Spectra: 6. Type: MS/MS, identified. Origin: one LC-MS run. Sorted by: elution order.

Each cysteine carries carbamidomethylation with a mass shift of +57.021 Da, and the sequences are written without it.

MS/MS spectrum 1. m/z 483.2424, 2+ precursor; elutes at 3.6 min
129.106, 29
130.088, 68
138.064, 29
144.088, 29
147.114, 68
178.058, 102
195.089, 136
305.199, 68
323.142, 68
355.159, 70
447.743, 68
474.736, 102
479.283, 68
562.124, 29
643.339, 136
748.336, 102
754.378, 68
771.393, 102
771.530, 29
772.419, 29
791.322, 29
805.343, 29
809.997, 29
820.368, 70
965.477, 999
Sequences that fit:
1. GHQAPAADAK (0.90)
Elemental formula: C40H64N14O14; Precursor mass error: -2.5 ppm; Observed mass: 964.470 Da; Residues the ladder does not order: G1-H2, A4-D8
Ion assignments:
m/z 147.114: y1
m/z 643.339: y7
m/z 771.393: y8
m/z 195.089: b2
m/z 323.142: b3
m/z 748.336: b8
m/z 130.088: y1-17
m/z 754.378: y8-17
m/z 474.736: p-17^2
m/z 965.477: p
m/z 355.159: PAAD internal

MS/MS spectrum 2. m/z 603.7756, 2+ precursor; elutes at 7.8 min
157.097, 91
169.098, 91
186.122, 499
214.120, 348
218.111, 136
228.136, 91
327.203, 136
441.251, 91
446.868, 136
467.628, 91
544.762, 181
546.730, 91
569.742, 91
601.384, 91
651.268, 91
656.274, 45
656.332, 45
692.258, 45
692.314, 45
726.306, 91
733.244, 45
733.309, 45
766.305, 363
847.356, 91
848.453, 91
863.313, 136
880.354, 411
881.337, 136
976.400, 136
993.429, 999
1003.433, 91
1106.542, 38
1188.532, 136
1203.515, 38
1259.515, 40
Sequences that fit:
1. NVLNDSEQCK (0.90)
Elemental formula: C47H79N15O20S; Precursor mass error: +1.7 ppm; Observed mass: 1205.537 Da; Residues the ladder does not order: N1-V2, S6-K10
Ion assignments:
m/z 651.268: y5
m/z 766.305: y6
m/z 880.354: y7
m/z 993.429: y8
m/z 214.120: b2
m/z 327.203: b3
m/z 441.251: b4
m/z 863.313: y7-17
m/z 976.400: y8-17
m/z 186.122: a2
m/z 228.136: LN internal

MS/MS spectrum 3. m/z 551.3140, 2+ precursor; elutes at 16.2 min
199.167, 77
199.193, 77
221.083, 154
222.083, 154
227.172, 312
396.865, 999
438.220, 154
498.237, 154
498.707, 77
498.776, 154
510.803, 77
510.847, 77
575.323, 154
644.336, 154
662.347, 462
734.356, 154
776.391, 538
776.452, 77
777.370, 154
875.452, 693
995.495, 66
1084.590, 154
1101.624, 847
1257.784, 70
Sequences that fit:
1. LLVNSEASLR (0.90)
Elemental formula: C47H84N14O16; Precursor mass error: -5.0 ppm; Observed mass: 1100.613 Da; Residues the ladder does not order: E6-R10
Ion assignments:
m/z 575.323: y5
m/z 662.347: y6
m/z 776.391: y7
m/z 875.452: y8
m/z 227.172: b2
m/z 644.336: y6-18
m/z 1101.624: p

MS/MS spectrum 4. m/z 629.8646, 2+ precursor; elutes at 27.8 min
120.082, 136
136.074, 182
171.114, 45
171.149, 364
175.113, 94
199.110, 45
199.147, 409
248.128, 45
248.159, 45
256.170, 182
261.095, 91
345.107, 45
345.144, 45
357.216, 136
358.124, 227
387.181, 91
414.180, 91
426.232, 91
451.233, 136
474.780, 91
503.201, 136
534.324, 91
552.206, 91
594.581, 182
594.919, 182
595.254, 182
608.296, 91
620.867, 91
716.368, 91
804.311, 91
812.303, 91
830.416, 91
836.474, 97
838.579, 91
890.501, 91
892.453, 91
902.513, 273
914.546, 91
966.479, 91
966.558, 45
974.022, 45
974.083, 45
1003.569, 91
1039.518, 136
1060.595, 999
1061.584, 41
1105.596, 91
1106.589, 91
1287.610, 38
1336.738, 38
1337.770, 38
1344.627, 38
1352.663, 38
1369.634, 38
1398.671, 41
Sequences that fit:
1. VVGTDLIELATK (0.90)
Elemental formula: C56H99N13O19; Precursor mass error: -2.7 ppm; Observed mass: 1257.715 Da; Residues the ladder does not order: D5-A10, T11-K12
Ion assignments:
m/z 248.159: y2
m/z 902.513: y8
m/z 1003.569: y9
m/z 1060.595: y10
m/z 199.147: b2
m/z 256.170: b3
m/z 357.216: b4
m/z 171.149: a2
m/z 620.867: p-18^2

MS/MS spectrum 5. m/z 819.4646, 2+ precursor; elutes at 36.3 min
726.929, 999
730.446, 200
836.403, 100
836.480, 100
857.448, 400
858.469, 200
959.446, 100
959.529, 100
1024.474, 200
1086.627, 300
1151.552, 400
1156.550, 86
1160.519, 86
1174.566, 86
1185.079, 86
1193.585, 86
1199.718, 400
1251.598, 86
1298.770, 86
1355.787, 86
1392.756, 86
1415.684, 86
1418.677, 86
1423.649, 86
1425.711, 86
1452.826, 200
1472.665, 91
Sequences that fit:
1. ANPGVLQDLSLEILR (0.90)
Elemental formula: C72H124N20O23; Precursor mass error: -0.1 ppm; Observed mass: 1636.915 Da; Residues the ladder does not order: A1-N2, Q7-L9, S10-R15
Ion assignments:
m/z 730.446: y6
m/z 1086.627: y9
m/z 1199.718: y10
m/z 1298.770: y11
m/z 1355.787: y12
m/z 1452.826: y13
m/z 726.929: y13^2

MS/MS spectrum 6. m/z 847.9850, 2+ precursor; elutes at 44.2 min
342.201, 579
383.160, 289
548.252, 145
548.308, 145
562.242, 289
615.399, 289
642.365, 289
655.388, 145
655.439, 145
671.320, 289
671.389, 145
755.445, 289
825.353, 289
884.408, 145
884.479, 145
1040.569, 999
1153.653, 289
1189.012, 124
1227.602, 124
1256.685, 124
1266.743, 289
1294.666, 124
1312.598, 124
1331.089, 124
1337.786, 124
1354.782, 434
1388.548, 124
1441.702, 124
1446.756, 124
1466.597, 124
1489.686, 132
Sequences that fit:
1. [+42.0106]-SIVSLLGVEVLNNPAK (0.90)
Elemental formula: C76H131N19O24; Precursor mass error: -3.5 ppm; Observed mass: 1693.955 Da; Residues the ladder does not order: S1-V3, S4-L5, G7-V8, V10-K16
Ion assignments:
m/z 755.445: y7
m/z 884.479: y8
m/z 1040.569: y10
m/z 1153.653: y11
m/z 342.201: b3

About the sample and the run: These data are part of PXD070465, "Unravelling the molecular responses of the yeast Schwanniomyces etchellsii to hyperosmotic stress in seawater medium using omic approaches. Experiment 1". The sample: organism: Schwanniomyces etchellsii; strain: CECT 11406; material: yeast cells. The proteins underwent trypsin digestion. Which instrument? TripleTOF 6600+.